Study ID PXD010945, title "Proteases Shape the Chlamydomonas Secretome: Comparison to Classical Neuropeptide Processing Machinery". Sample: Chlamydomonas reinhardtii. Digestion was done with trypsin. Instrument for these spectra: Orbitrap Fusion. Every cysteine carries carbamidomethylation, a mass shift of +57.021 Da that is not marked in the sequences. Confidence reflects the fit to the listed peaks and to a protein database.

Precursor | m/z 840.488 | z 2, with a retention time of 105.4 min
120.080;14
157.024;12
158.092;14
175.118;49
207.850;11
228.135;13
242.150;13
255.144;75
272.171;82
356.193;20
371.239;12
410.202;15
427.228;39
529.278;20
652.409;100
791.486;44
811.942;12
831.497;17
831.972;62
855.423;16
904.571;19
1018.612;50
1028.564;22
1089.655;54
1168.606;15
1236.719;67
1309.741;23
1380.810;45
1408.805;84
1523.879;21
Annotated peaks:
175.118,y1
272.171,y2
371.239,y3
652.409,y6
242.150,b3
356.193,b4
427.228,b5
1028.564,b10
1309.741,b13
1408.805,b14
158.092,y1-NH3
255.144,y2-NH3
791.486,y7-NH3
904.571,y8-NH3
1018.612,y9-NH3
1089.655,y10-NH3
1236.719,y11-NH3
410.202,b5-NH3
1380.810,a14
831.972,precursor-NH3++
228.135,int. LN
120.080,imm. F
Peptide call: AGLNAFANLRPAIVPR
Probability correct: 90%
Mods: none
Formula: C76H126N24O19
Explained intensity: 88%
Backbone bonds with an ion: 7 of 15
Organism: Chlamydomonas reinhardtii
Stretches of unproven order: A1-L3, F6-R10, P11-I13